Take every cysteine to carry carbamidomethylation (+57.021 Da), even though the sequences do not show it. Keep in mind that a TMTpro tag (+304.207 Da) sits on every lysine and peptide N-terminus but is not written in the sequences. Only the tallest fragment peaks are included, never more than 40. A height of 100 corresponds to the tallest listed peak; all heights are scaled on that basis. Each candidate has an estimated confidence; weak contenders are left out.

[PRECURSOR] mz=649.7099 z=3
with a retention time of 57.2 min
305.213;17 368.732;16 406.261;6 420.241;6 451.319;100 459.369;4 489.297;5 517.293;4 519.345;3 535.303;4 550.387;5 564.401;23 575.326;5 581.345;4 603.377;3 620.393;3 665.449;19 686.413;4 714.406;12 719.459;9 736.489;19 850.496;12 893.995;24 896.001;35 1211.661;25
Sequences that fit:
1. TLTVMFVDERK (confidence 0.98)
Modifications: only the fixed ones | Molecular formula: C75[13C]14H149N17[15N]4O24S | Theoretical neutral mass: 1946.1156 Da | Precursor mass error: -4.0 ppm | Backbone bonds with an ion: 7 of 10 | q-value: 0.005 | Protein: Filamin A-interacting protein 1-like (FILIP1L, Q4L180) | Position in protein: 495-505 | Precursor neutral mass: 1946.108 Da | Order not fixed by the main ion series: F6-D8, E9-R10
Explained peaks: intact tag (305.213) | y3++ (368.732) | b1+ (406.261) | y1+ (451.319) | b2+ (519.345) | b3+ (620.393) | b4+ (719.459) | b5+ (850.496) | b8+ (1211.661)

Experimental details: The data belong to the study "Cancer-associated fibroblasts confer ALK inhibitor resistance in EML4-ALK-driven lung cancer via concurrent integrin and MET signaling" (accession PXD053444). Species of origin: Homo sapiens. Sample conditions: run type: fraction series; extract: whole proteome (no phospho-enrichment); tmt channels: vehicle (DMSO) or ALK inhibitor (AL1), monoculture or coculture with fibroblasts, 4 replicates each; fraction: 22. Proteins were digested with trypsin. The mass spectrometer was Q Exactive.